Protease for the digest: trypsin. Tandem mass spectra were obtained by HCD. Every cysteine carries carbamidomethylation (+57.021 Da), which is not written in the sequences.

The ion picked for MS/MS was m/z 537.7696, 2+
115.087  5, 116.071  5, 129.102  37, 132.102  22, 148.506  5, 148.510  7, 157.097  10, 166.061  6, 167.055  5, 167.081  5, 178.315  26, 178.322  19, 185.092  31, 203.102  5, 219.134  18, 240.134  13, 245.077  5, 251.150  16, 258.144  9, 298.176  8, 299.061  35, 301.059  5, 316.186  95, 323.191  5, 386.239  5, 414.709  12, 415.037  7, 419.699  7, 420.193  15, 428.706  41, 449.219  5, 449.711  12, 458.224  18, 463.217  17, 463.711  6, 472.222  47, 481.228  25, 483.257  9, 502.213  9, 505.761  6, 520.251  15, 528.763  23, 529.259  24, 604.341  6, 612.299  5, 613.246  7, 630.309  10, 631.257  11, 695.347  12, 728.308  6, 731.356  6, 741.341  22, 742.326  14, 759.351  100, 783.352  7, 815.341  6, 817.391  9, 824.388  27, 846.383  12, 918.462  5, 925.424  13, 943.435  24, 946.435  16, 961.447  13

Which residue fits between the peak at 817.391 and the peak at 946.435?
The peaks are 129.044 apart, matching glutamate (E) with residue mass 129.043.

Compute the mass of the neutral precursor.
The expression (m/z − 1.00728) × 2 evaluates to 1073.525 Da.

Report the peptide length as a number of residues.
9 residues in total.

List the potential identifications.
{"KEKDEEPSL": "99%"}

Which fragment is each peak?
y1+	132.10
y2+	219.13
y3+	316.19
y7+	817.39
y8+	946.44
b2+	258.14
b3+	386.24
b5+	630.31
b6+	759.35
b7++	428.71
b8+	943.44
b8++	472.22
y3-H2O+	298.18
b2-H2O+	240.13
b4-H2O+	483.26
b5-H2O+	612.30
b6-H2O+	741.34
b6-NH3+	742.33
b7-H2O++	419.70
b7-NH3++	420.19
b8-H2O+	925.42
b8-H2O++	463.22
b8-NH3++	463.71
a6+	731.36
prec-H2O++	528.76
prec-NH3++	529.26
int(PS-CO)	157.10
int(PS-H2O)	167.08
int(PS)	185.09
int(DE)	245.08
int(EKDE)	502.21

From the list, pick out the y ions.
y1, y2, y3, y7 and y8.

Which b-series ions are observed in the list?
b2, b3, b5, b6, b7 and b8.